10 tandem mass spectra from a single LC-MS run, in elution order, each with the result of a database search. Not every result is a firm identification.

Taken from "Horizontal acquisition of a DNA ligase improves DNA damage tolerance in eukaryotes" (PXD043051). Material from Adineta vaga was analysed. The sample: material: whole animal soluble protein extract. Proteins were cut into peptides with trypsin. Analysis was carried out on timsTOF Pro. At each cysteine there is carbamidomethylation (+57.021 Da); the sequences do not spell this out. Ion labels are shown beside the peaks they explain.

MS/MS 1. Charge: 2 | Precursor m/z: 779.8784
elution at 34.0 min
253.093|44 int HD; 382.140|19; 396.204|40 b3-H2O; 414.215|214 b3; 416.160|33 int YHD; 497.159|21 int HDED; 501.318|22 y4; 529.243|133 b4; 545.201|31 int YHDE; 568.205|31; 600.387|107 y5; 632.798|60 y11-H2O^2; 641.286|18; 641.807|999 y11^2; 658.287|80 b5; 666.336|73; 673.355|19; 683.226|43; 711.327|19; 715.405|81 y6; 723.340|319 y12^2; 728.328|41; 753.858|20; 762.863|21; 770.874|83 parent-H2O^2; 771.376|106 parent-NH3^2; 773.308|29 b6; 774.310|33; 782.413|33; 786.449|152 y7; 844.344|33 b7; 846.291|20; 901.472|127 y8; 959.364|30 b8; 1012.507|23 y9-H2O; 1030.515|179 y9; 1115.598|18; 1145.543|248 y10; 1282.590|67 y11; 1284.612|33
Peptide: IYHDEDADVNIVR
Match confidence: 99%
Modified residues: none; From protein: Acetohydroxy-acid reductoisomerase (ilv3, A0A4V6MB81); Position in protein: 5-17; Residues whose order the peaks leave open: N10-R13

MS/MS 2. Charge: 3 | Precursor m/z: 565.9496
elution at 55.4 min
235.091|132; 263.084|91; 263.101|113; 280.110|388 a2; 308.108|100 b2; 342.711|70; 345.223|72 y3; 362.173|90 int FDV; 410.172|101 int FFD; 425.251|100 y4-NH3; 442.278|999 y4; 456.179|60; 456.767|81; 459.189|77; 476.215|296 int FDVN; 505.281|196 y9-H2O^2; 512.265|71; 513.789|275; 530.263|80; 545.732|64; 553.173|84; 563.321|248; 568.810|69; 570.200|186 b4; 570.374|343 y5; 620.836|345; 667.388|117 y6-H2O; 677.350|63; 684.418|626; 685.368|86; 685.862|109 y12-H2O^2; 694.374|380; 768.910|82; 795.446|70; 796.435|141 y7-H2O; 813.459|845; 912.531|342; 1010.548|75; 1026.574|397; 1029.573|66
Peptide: CFFDVNVEDKPLGR
Match confidence: 90%
Modified residues: only the fixed ones; Residues whose order the peaks leave open: C1-F2, F3-D4, V5-D9, L12-R14

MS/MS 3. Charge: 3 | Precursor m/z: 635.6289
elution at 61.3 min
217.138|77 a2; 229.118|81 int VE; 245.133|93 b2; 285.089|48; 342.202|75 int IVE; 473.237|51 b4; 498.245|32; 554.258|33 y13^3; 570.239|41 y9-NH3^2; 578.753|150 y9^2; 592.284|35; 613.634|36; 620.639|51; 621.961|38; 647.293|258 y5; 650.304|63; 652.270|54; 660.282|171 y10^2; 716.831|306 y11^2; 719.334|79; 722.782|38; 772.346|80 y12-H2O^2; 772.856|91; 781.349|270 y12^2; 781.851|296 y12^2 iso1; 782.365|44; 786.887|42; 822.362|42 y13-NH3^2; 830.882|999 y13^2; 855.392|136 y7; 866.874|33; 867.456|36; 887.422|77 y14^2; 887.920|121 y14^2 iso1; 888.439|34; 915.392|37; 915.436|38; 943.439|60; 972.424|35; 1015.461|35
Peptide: MIVELYWDHAPNTCR
Match confidence: 99%
Modified residues: only the fixed ones; From protein: Peptidyl-prolyl cis-trans isomerase (EDS130_LOCUS35027, A0A814LB14); Position in protein: 30-44; Residues whose order the peaks leave open: W7-D8, H9-A10, P11-R15

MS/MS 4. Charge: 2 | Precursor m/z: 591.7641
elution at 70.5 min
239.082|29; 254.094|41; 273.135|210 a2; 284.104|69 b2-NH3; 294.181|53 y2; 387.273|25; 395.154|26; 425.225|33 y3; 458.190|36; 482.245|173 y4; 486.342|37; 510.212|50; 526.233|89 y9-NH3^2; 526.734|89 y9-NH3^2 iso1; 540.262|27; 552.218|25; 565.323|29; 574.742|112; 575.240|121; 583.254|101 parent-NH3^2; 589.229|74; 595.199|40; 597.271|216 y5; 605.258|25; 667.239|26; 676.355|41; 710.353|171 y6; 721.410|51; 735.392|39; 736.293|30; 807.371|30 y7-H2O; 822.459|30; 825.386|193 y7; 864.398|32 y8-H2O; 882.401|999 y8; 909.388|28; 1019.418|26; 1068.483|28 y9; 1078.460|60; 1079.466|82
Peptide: NWGDLDGMFK
Match confidence: 99%
Modified residues: none; Residues whose order the peaks leave open: F9-K10

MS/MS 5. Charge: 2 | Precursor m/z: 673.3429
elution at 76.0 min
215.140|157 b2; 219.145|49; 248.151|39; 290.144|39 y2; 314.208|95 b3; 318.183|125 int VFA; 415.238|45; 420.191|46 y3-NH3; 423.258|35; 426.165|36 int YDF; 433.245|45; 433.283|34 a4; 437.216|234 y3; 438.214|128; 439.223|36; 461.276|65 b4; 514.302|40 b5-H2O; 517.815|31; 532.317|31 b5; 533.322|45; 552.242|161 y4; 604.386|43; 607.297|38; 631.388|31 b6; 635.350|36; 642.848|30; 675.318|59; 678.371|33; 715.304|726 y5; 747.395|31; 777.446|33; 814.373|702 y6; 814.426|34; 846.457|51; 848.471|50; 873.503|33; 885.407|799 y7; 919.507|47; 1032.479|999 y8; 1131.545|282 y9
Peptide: TLVFAVYDFDR
Match confidence: 99%
Modified residues: none; Residues whose order the peaks leave open: T1-L2, D10-R11

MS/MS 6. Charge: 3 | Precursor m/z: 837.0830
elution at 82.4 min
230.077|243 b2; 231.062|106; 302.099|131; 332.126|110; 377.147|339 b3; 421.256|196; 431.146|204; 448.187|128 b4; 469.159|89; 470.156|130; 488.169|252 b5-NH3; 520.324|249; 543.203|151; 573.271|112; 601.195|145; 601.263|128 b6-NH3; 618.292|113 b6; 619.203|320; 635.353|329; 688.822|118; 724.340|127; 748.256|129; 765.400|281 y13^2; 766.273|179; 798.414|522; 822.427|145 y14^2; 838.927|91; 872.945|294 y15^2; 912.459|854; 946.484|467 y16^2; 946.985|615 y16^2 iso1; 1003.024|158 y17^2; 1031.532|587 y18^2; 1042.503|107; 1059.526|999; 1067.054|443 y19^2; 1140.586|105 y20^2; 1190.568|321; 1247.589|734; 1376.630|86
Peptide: DNFAGLFTNPAQQTEEFLKNPK
Match confidence: 90%
Modified residues: none; From protein: E1 ubiquitin-activating enzyme (EDS130_LOCUS5811, A0A813UAP6); Position in protein: 801-822; Residues whose order the peaks leave open: D1-N2, P10-K22

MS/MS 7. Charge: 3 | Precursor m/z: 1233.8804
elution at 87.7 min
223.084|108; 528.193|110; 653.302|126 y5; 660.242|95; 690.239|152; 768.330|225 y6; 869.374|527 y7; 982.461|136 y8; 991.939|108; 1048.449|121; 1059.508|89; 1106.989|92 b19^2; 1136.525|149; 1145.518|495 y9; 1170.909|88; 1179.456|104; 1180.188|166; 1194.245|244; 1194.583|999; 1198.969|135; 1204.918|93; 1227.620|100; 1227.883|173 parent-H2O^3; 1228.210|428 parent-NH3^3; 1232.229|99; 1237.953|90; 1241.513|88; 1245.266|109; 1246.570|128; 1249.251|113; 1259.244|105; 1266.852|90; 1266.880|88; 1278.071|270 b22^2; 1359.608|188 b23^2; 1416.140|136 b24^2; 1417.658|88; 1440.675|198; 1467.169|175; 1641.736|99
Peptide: WGTSLAHLNFPSYMYVDDDENVYITDYSNNR
Match confidence: 60%

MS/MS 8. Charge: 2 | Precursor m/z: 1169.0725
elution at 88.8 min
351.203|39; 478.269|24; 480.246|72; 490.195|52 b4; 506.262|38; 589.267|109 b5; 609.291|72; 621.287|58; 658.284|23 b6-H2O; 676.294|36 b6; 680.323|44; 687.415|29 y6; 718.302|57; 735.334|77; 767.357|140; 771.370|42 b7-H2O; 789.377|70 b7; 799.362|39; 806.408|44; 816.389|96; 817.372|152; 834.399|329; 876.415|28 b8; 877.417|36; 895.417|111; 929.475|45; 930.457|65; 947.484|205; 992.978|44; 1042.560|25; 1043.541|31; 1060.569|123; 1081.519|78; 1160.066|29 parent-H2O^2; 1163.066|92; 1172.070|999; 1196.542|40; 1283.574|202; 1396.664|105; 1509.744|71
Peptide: NPYDVSLSYGDYYLTQAVIR
Match confidence: 90%
Modified residues: none; Residues whose order the peaks leave open: N1-D4, Y9-L14, T15-R20

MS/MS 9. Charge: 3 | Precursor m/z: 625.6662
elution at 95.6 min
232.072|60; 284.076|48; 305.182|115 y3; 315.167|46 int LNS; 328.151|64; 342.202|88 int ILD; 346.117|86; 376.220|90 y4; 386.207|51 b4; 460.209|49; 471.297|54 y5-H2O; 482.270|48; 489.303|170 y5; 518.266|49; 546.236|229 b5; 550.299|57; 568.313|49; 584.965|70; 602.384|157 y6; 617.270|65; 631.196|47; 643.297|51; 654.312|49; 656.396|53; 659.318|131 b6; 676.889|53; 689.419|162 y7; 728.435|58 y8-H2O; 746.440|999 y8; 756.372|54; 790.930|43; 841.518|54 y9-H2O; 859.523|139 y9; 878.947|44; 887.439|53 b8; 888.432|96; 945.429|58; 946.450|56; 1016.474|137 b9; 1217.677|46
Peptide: ALNSCILDEIGSIIATGK
Match confidence: 99%
Modified residues: only the fixed ones; From protein: Serine/threonine-protein kinase RIO3 (XAT740_LOCUS39938, A0A815TMQ8); Position in protein: 270-287; Residues whose order the peaks leave open: A1-S4, L7-D8, T16-K18

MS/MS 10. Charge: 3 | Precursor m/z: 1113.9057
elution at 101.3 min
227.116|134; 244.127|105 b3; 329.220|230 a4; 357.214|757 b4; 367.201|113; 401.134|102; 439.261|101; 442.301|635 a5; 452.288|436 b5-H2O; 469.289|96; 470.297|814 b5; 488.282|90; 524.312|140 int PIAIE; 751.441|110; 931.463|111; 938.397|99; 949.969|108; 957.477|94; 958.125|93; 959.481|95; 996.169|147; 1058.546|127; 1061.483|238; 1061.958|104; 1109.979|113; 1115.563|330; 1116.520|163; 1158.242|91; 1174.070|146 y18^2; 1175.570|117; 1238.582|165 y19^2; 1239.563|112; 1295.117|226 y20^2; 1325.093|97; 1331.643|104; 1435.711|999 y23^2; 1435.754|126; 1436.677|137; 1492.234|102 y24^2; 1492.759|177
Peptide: ATALLPIAIELLYYTLDCSELNCEELRR
Match confidence: 60%